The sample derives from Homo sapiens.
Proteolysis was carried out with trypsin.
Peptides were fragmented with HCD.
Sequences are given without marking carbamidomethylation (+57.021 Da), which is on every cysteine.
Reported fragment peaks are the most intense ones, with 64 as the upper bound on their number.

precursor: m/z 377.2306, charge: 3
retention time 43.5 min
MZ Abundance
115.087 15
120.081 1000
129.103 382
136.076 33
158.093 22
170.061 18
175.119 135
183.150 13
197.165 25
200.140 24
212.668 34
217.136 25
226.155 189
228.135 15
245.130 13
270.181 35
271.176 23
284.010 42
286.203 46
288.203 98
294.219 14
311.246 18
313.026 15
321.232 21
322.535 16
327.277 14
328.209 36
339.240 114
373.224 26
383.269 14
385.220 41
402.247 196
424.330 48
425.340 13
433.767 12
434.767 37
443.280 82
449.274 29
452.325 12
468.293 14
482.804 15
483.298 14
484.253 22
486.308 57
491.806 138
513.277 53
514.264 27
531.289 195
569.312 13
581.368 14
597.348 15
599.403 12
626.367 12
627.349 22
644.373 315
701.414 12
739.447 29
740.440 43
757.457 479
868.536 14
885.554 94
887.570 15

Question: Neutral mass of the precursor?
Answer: From (m/z − 1.00728) × 3 we get 1128.670 Da.

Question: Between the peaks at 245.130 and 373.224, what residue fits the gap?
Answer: Here the gap is 128.094, a match for lysine (K) with its residue mass of 128.095.

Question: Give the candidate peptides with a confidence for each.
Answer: FPKILENLR
Confidence in the match: confident, 99%

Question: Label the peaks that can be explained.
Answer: {"175.119": "y(1)", "288.203": "y(2)", "402.247": "y(3)", "531.289": "y(4)", "644.373": "y(5)", "757.457": "y(6)", "885.554": "y(7)", "443.280": "y(7)++", "491.806": "y(8)++", "328.209": "y(8)+++", "245.130": "b(2)", "373.224": "b(3)", "486.308": "b(4)", "158.093": "y(1)-NH3", "271.176": "y(2)-NH3", "385.220": "y(3)-NH3", "513.277": "y(4)-H2O", "514.264": "y(4)-NH3", "626.367": "y(5)-H2O", "627.349": "y(5)-NH3", "739.447": "y(6)-H2O", "434.767": "y(7)-NH3++", "482.804": "y(8)-H2O++", "483.298": "y(8)-NH3++", "468.293": "b(4)-H2O", "217.136": "a(2)", "200.140": "int NL-CO", "226.155": "int PK", "228.135": "int NL", "339.240": "int PKI", "452.325": "int PKIL", "581.368": "int PKILE", "120.081": "imm F"}